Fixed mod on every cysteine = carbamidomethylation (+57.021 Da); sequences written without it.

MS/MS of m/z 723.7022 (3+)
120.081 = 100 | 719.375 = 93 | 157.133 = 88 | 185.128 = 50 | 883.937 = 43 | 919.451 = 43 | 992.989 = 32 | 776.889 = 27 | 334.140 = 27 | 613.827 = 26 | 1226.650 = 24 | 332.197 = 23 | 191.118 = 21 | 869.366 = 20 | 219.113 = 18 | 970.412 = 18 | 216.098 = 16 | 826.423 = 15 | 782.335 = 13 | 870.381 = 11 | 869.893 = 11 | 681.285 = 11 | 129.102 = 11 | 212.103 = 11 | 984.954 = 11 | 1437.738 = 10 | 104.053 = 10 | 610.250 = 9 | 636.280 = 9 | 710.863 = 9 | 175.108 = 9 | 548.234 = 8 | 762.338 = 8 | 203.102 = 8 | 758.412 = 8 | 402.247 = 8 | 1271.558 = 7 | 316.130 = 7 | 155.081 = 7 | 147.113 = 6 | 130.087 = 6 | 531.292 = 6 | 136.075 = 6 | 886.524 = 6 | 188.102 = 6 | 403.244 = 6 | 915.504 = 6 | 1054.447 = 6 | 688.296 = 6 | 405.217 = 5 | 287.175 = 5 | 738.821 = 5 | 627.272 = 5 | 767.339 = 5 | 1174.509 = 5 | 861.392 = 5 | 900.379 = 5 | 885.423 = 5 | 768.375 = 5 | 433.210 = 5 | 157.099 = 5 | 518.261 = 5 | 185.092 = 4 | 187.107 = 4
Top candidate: AIFADVDPNPNEKNLEAGVR
Match confidence: very high
Molecular formula: C94H149N27O32; Bonds covered: 10 of 19
Fragment assignments:
120.081 = 100 = imm. F | 719.375 = 93 = y13++ | 157.133 = 88 = a2+ | 185.128 = 50 = b2+ | 883.937 = 43 = y16++ | 919.451 = 43 = y17++ | 992.989 = 32 = y18++ | 776.889 = 27 = y14++ | 334.140 = 27 = FAD internal | 613.827 = 26 = y11++ | 1226.650 = 24 = y11+ | 332.197 = 23 = b3+ | 191.118 = 21 = FA-CO internal | 869.366 = 20 = none | 219.113 = 18 = FA internal | 970.412 = 18 = none | 216.098 = 16 = none | 826.423 = 15 = y15++ | 782.335 = 13 = none | 870.381 = 11 = none | 869.893 = 11 = none | 681.285 = 11 = none | 129.102 = 11 = none | 212.103 = 11 = PN internal | 984.954 = 11 = none | 1437.738 = 10 = y13+ | 104.053 = 10 = none | 610.250 = 9 = none | 636.280 = 9 = none | 710.863 = 9 = y13-NH3++ | 175.108 = 9 = none | 548.234 = 8 = none | 762.338 = 8 = none | 203.102 = 8 = none | 758.412 = 8 = y7+ | 402.247 = 8 = y4+ | 1271.558 = 7 = none | 316.130 = 7 = none | 155.081 = 7 = none | 147.113 = 6 = none | 130.087 = 6 = none | 531.292 = 6 = y5+ | 136.075 = 6 = none | 886.524 = 6 = none | 188.102 = 6 = none | 403.244 = 6 = none | 915.504 = 6 = none | 1054.447 = 6 = none | 688.296 = 6 = none | 405.217 = 5 = none | 287.175 = 5 = none | 738.821 = 5 = none | 627.272 = 5 = none | 767.339 = 5 = none | 1174.509 = 5 = none | 861.392 = 5 = none | 900.379 = 5 = none | 885.423 = 5 = none | 768.375 = 5 = y14-NH3++ | 433.210 = 5 = FADV internal | 157.099 = 5 = none | 518.261 = 5 = b5+ | 185.092 = 4 = none | 187.107 = 4 = none

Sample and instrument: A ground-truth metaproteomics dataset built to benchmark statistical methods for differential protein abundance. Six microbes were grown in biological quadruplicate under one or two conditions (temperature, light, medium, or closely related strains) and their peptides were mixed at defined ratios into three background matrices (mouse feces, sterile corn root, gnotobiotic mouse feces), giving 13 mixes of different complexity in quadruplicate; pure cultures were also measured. Proteolytic enzyme: trypsin. The peptide ions were fragmented by HCD; the mass spectrometer was Orbitrap Exploris 480.